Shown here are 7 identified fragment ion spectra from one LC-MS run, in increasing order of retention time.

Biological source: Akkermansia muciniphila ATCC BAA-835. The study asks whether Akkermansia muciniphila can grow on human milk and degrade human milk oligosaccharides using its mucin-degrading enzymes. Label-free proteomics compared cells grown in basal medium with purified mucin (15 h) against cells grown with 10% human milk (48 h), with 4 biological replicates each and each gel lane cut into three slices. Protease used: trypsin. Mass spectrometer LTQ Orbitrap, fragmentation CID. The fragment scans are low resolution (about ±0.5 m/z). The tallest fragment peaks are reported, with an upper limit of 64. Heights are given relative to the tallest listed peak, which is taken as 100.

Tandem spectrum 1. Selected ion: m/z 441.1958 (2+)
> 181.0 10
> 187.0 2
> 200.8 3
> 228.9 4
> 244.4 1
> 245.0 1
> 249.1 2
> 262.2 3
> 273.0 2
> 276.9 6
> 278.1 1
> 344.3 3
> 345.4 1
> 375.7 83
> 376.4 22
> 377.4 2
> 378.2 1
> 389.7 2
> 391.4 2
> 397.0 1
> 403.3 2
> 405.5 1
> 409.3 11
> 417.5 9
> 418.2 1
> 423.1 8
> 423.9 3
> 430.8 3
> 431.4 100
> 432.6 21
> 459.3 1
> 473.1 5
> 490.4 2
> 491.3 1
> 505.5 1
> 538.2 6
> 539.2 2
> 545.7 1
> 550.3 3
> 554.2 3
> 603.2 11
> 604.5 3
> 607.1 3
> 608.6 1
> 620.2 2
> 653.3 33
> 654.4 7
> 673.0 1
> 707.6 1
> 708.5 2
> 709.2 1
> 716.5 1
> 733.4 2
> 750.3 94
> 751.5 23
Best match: MPDEFSR, probability 99%
Ions assigned:
> 181.0 10 n/a
> 187.0 2 n/a
> 200.8 3 n/a
> 228.9 4 n/a
> 244.4 1 n/a
> 245.0 1 n/a
> 249.1 2 n/a
> 262.2 3 y2
> 273.0 2 n/a
> 276.9 6 n/a
> 278.1 1 n/a
> 344.3 3 b3
> 345.4 1 n/a
> 375.7 83 y6++
> 376.4 22 n/a
> 377.4 2 n/a
> 378.2 1 n/a
> 389.7 2 n/a
> 391.4 2 n/a
> 397.0 1 n/a
> 403.3 2 n/a
> 405.5 1 n/a
> 409.3 11 y3
> 417.5 9 n/a
> 418.2 1 n/a
> 423.1 8 n/a
> 423.9 3 n/a
> 430.8 3 n/a
> 431.4 100 n/a
> 432.6 21 n/a
> 459.3 1 n/a
> 473.1 5 b4
> 490.4 2 n/a
> 491.3 1 n/a
> 505.5 1 n/a
> 538.2 6 y4
> 539.2 2 y4 M+1
> 545.7 1 n/a
> 550.3 3 n/a
> 554.2 3 n/a
> 603.2 11 n/a
> 604.5 3 n/a
> 607.1 3 n/a
> 608.6 1 n/a
> 620.2 2 n/a
> 653.3 33 y5
> 654.4 7 y5 M+1
> 673.0 1 n/a
> 707.6 1 n/a
> 708.5 2 n/a
> 709.2 1 n/a
> 716.5 1 n/a
> 733.4 2 n/a
> 750.3 94 y6
> 751.5 23 y6 M+1

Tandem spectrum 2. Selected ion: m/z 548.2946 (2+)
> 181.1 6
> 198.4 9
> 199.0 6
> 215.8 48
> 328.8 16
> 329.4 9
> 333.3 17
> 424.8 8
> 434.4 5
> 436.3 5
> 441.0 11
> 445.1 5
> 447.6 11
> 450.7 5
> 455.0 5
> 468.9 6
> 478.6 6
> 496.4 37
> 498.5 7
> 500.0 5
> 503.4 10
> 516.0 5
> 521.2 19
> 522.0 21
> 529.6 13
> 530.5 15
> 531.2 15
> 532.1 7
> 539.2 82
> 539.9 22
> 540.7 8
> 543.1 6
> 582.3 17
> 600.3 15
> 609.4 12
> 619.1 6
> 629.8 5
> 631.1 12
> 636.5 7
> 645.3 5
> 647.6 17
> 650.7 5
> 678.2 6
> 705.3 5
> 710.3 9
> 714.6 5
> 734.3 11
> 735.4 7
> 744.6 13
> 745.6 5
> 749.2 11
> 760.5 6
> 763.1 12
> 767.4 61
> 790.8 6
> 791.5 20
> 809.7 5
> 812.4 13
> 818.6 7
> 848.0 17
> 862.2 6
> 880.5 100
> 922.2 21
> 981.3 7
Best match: SQIGTLYGTR, probability 99%
Ions assigned:
> 181.1 6 n/a
> 198.4 9 n/a
> 199.0 6 b2-NH3
> 215.8 48 b2
> 328.8 16 n/a
> 329.4 9 n/a
> 333.3 17 y3
> 424.8 8 n/a
> 434.4 5 n/a
> 436.3 5 n/a
> 441.0 11 y8++
> 445.1 5 n/a
> 447.6 11 n/a
> 450.7 5 n/a
> 455.0 5 n/a
> 468.9 6 n/a
> 478.6 6 n/a
> 496.4 37 y4
> 498.5 7 n/a
> 500.0 5 n/a
> 503.4 10 n/a
> 516.0 5 n/a
> 521.2 19 n/a
> 522.0 21 n/a
> 529.6 13 n/a
> 530.5 15 n/a
> 531.2 15 n/a
> 532.1 7 n/a
> 539.2 82 parent-H2O++
> 539.9 22 n/a
> 540.7 8 n/a
> 543.1 6 n/a
> 582.3 17 b6-H2O
> 600.3 15 b6
> 609.4 12 y5
> 619.1 6 n/a
> 629.8 5 n/a
> 631.1 12 n/a
> 636.5 7 n/a
> 645.3 5 n/a
> 647.6 17 n/a
> 650.7 5 n/a
> 678.2 6 n/a
> 705.3 5 n/a
> 710.3 9 y6
> 714.6 5 n/a
> 734.3 11 n/a
> 735.4 7 n/a
> 744.6 13 n/a
> 745.6 5 n/a
> 749.2 11 n/a
> 760.5 6 n/a
> 763.1 12 n/a
> 767.4 61 y7
> 790.8 6 n/a
> 791.5 20 n/a
> 809.7 5 n/a
> 812.4 13 n/a
> 818.6 7 n/a
> 848.0 17 n/a
> 862.2 6 n/a
> 880.5 100 y8
> 922.2 21 n/a
> 981.3 7 n/a

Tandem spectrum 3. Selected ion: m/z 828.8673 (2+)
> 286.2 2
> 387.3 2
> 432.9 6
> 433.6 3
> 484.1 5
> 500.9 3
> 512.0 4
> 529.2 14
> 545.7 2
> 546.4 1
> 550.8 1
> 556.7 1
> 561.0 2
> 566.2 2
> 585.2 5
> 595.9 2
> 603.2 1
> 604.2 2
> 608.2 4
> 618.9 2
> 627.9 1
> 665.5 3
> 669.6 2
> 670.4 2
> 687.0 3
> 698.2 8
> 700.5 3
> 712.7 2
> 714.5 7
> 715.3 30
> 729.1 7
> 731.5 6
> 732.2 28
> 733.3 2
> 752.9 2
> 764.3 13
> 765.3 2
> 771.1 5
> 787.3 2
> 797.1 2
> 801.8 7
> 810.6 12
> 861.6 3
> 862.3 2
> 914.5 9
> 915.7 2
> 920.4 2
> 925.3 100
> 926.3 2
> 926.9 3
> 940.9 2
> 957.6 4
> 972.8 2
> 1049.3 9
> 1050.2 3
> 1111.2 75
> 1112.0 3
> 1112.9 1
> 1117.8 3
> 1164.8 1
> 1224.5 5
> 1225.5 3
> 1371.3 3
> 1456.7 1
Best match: NGNFIWPGYGDNM(ox)R, probability 99%
Ions assigned:
> 286.2 2 n/a
> 387.3 2 n/a
> 432.9 6 b4
> 433.6 3 n/a
> 484.1 5 n/a
> 500.9 3 n/a
> 512.0 4 n/a
> 529.2 14 b5-NH3
> 545.7 2 n/a
> 546.4 1 n/a
> 550.8 1 n/a
> 556.7 1 n/a
> 561.0 2 n/a
> 566.2 2 n/a
> 585.2 5 n/a
> 595.9 2 n/a
> 603.2 1 n/a
> 604.2 2 n/a
> 608.2 4 y5
> 618.9 2 n/a
> 627.9 1 n/a
> 665.5 3 n/a
> 669.6 2 n/a
> 670.4 2 n/a
> 687.0 3 n/a
> 698.2 8 n/a
> 700.5 3 n/a
> 712.7 2 n/a
> 714.5 7 n/a
> 715.3 30 b6-NH3
> 729.1 7 n/a
> 731.5 6 n/a
> 732.2 28 b6
> 733.3 2 b6 M+1
> 752.9 2 n/a
> 764.3 13 n/a
> 765.3 2 n/a
> 771.1 5 y6
> 787.3 2 n/a
> 797.1 2 n/a
> 801.8 7 n/a
> 810.6 12 n/a
> 861.6 3 n/a
> 862.3 2 n/a
> 914.5 9 n/a
> 915.7 2 n/a
> 920.4 2 n/a
> 925.3 100 y8
> 926.3 2 y8 M+1
> 926.9 3 n/a
> 940.9 2 n/a
> 957.6 4 n/a
> 972.8 2 n/a
> 1049.3 9 b9
> 1050.2 3 b9 M+1
> 1111.2 75 y9
> 1112.0 3 y9 M+1
> 1112.9 1 n/a
> 1117.8 3 n/a
> 1164.8 1 n/a
> 1224.5 5 y10
> 1225.5 3 y10 M+1
> 1371.3 3 y11
> 1456.7 1 n/a

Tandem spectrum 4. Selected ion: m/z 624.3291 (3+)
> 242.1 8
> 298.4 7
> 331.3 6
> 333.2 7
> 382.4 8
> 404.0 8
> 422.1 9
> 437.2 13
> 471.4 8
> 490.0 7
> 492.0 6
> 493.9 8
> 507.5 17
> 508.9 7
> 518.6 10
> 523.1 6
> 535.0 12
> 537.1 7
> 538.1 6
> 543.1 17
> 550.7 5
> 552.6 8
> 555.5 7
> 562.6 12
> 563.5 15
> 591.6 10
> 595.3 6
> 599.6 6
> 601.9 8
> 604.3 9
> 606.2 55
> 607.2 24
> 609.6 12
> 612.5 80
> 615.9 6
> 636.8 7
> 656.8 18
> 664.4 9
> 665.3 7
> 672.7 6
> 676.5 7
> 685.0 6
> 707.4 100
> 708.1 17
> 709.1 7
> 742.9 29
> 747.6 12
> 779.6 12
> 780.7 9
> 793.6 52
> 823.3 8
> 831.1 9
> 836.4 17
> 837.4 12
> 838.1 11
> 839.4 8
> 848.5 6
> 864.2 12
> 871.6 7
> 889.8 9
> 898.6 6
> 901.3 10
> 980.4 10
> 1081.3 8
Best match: EGVTATDLALHVTQM(ox)LR, probability 99%
Ions assigned:
> 242.1 8 n/a
> 298.4 7 n/a
> 331.3 6 n/a
> 333.2 7 n/a
> 382.4 8 y6++
> 404.0 8 n/a
> 422.1 9 n/a
> 437.2 13 n/a
> 471.4 8 n/a
> 490.0 7 n/a
> 492.0 6 n/a
> 493.9 8 n/a
> 507.5 17 y8++
> 508.9 7 n/a
> 518.6 10 n/a
> 523.1 6 n/a
> 535.0 12 n/a
> 537.1 7 n/a
> 538.1 6 n/a
> 543.1 17 y9++
> 550.7 5 n/a
> 552.6 8 n/a
> 555.5 7 n/a
> 562.6 12 y15+++
> 563.5 15 y4
> 591.6 10 n/a
> 595.3 6 b12-H2O++
> 599.6 6 y10++
> 601.9 8 n/a
> 604.3 9 b12++
> 606.2 55 n/a
> 607.2 24 n/a
> 609.6 12 n/a
> 612.5 80 n/a
> 615.9 6 n/a
> 636.8 7 n/a
> 656.8 18 y11++
> 664.4 9 y5
> 665.3 7 n/a
> 672.7 6 n/a
> 676.5 7 n/a
> 685.0 6 n/a
> 707.4 100 y12++
> 708.1 17 n/a
> 709.1 7 n/a
> 742.9 29 y13++
> 747.6 12 n/a
> 779.6 12 n/a
> 780.7 9 n/a
> 793.6 52 y14++
> 823.3 8 n/a
> 831.1 9 n/a
> 836.4 17 n/a
> 837.4 12 n/a
> 838.1 11 n/a
> 839.4 8 n/a
> 848.5 6 n/a
> 864.2 12 n/a
> 871.6 7 y16++
> 889.8 9 n/a
> 898.6 6 n/a
> 901.3 10 n/a
> 980.4 10 n/a
> 1081.3 8 n/a

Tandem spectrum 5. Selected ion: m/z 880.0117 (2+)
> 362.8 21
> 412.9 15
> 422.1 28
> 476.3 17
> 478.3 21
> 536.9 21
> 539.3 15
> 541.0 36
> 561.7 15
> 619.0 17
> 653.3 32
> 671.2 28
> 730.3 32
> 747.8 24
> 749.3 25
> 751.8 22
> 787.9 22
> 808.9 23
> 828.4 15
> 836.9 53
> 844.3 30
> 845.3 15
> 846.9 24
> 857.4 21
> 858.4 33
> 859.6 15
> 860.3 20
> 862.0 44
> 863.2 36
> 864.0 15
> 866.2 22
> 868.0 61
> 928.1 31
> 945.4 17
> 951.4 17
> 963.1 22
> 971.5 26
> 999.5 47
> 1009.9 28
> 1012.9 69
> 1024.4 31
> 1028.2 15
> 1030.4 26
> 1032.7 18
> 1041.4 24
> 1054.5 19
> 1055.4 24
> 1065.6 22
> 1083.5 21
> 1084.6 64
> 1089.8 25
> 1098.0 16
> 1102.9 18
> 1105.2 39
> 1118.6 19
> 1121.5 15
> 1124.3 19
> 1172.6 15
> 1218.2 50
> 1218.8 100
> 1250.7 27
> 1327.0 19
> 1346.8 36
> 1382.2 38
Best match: SVILQPLFNASIVTTR, probability 99%
Ions assigned:
> 362.8 21 n/a
> 412.9 15 n/a
> 422.1 28 n/a
> 476.3 17 y4
> 478.3 21 n/a
> 536.9 21 n/a
> 539.3 15 n/a
> 541.0 36 n/a
> 561.7 15 y10++
> 619.0 17 n/a
> 653.3 32 n/a
> 671.2 28 n/a
> 730.3 32 n/a
> 747.8 24 y7
> 749.3 25 n/a
> 751.8 22 b7
> 787.9 22 n/a
> 808.9 23 n/a
> 828.4 15 n/a
> 836.9 53 y15++
> 844.3 30 n/a
> 845.3 15 n/a
> 846.9 24 n/a
> 857.4 21 n/a
> 858.4 33 n/a
> 859.6 15 n/a
> 860.3 20 n/a
> 862.0 44 n/a
> 863.2 36 n/a
> 864.0 15 n/a
> 866.2 22 n/a
> 868.0 61 n/a
> 928.1 31 n/a
> 945.4 17 n/a
> 951.4 17 n/a
> 963.1 22 n/a
> 971.5 26 n/a
> 999.5 47 n/a
> 1009.9 28 n/a
> 1012.9 69 b9
> 1024.4 31 n/a
> 1028.2 15 n/a
> 1030.4 26 n/a
> 1032.7 18 n/a
> 1041.4 24 n/a
> 1054.5 19 n/a
> 1055.4 24 n/a
> 1065.6 22 b10-H2O
> 1083.5 21 b10
> 1084.6 64 n/a
> 1089.8 25 n/a
> 1098.0 16 n/a
> 1102.9 18 n/a
> 1105.2 39 n/a
> 1118.6 19 n/a
> 1121.5 15 n/a
> 1124.3 19 n/a
> 1172.6 15 n/a
> 1218.2 50 n/a
> 1218.8 100 y11
> 1250.7 27 n/a
> 1327.0 19 n/a
> 1346.8 36 y12
> 1382.2 38 n/a

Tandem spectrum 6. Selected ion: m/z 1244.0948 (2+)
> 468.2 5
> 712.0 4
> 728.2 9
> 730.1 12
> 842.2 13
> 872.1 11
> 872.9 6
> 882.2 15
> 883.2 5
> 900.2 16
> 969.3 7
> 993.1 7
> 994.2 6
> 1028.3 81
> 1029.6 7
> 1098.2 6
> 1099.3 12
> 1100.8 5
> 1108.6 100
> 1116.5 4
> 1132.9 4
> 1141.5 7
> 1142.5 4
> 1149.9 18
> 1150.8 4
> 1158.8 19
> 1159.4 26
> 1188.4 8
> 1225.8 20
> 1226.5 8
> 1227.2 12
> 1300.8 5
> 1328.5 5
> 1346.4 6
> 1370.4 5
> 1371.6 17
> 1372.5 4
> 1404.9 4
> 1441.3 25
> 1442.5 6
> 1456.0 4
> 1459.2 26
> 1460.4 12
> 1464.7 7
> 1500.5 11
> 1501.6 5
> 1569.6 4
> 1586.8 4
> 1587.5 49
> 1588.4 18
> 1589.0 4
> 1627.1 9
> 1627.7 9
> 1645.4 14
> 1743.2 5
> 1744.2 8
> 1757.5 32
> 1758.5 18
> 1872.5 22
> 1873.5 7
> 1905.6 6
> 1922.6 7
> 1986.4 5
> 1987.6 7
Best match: VATPVFDGISEETIWNYMSEAK, probability 99%
Ions assigned:
> 468.2 5 b5
> 712.0 4 b7-H2O
> 728.2 9 y6
> 730.1 12 b7
> 842.2 13 y7
> 872.1 11 a9
> 872.9 6 n/a
> 882.2 15 b9-H2O
> 883.2 5 b9-H2O M+1
> 900.2 16 b9
> 969.3 7 b10-H2O
> 993.1 7 n/a
> 994.2 6 n/a
> 1028.3 81 y8
> 1029.6 7 n/a
> 1098.2 6 b11-H2O
> 1099.3 12 y19-H2O++ or b11-NH3
> 1100.8 5 n/a
> 1108.6 100 y19++
> 1116.5 4 b11
> 1132.9 4 n/a
> 1141.5 7 y9
> 1142.5 4 y9 M+1
> 1149.9 18 y20-H2O++
> 1150.8 4 n/a
> 1158.8 19 n/a
> 1159.4 26 y20++
> 1188.4 8 n/a
> 1225.8 20 n/a
> 1226.5 8 n/a
> 1227.2 12 b12-H2O
> 1300.8 5 n/a
> 1328.5 5 b13-H2O
> 1346.4 6 b13
> 1370.4 5 n/a
> 1371.6 17 y11
> 1372.5 4 y11 M+1
> 1404.9 4 n/a
> 1441.3 25 b14-H2O
> 1442.5 6 b14-H2O M+1
> 1456.0 4 n/a
> 1459.2 26 n/a
> 1460.4 12 n/a
> 1464.7 7 n/a
> 1500.5 11 y12
> 1501.6 5 y12 M+1
> 1569.6 4 y13-H2O
> 1586.8 4 n/a
> 1587.5 49 y13
> 1588.4 18 y13 M+1
> 1589.0 4 n/a
> 1627.1 9 n/a
> 1627.7 9 b15-H2O
> 1645.4 14 b15
> 1743.2 5 n/a
> 1744.2 8 n/a
> 1757.5 32 y15
> 1758.5 18 y15 M+1
> 1872.5 22 y16
> 1873.5 7 y16 M+1
> 1905.6 6 b17-NH3
> 1922.6 7 b17
> 1986.4 5 n/a
> 1987.6 7 n/a

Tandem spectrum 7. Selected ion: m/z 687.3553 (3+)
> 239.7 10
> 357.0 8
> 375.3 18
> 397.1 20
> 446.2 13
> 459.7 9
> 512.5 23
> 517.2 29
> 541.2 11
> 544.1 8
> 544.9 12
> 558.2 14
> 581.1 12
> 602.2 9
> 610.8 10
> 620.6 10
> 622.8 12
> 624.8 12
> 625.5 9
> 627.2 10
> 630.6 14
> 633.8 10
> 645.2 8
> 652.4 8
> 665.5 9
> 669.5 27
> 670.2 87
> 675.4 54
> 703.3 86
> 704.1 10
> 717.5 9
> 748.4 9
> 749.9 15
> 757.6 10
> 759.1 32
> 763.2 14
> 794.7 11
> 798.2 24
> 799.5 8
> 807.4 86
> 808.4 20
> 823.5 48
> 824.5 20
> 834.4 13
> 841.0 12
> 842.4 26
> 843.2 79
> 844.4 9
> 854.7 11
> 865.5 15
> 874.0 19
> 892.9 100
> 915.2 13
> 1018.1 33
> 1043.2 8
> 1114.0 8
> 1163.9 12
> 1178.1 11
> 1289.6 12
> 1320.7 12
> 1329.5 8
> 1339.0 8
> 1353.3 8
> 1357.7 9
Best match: EALTEVQASLDSLWAAVEK, probability 99%
Ions assigned:
> 239.7 10 n/a
> 357.0 8 n/a
> 375.3 18 y3
> 397.1 20 n/a
> 446.2 13 y4
> 459.7 9 n/a
> 512.5 23 n/a
> 517.2 29 y5
> 541.2 11 n/a
> 544.1 8 b5
> 544.9 12 n/a
> 558.2 14 n/a
> 581.1 12 n/a
> 602.2 9 n/a
> 610.8 10 n/a
> 620.6 10 n/a
> 622.8 12 b12++
> 624.8 12 n/a
> 625.5 9 n/a
> 627.2 10 n/a
> 630.6 14 n/a
> 633.8 10 n/a
> 645.2 8 y12++
> 652.4 8 n/a
> 665.5 9 n/a
> 669.5 27 n/a
> 670.2 87 b13-H2O++
> 675.4 54 n/a
> 703.3 86 y6
> 704.1 10 n/a
> 717.5 9 n/a
> 748.4 9 n/a
> 749.9 15 n/a
> 757.6 10 n/a
> 759.1 32 y14++
> 763.2 14 n/a
> 794.7 11 n/a
> 798.2 24 n/a
> 799.5 8 n/a
> 807.4 86 n/a
> 808.4 20 n/a
> 823.5 48 y15++
> 824.5 20 n/a
> 834.4 13 b16-H2O++
> 841.0 12 n/a
> 842.4 26 b8
> 843.2 79 b16++
> 844.4 9 n/a
> 854.7 11 n/a
> 865.5 15 n/a
> 874.0 19 y16++
> 892.9 100 b17++
> 915.2 13 n/a
> 1018.1 33 n/a
> 1043.2 8 n/a
> 1114.0 8 n/a
> 1163.9 12 n/a
> 1178.1 11 n/a
> 1289.6 12 y12
> 1320.7 12 n/a
> 1329.5 8 n/a
> 1339.0 8 n/a
> 1353.3 8 n/a
> 1357.7 9 b13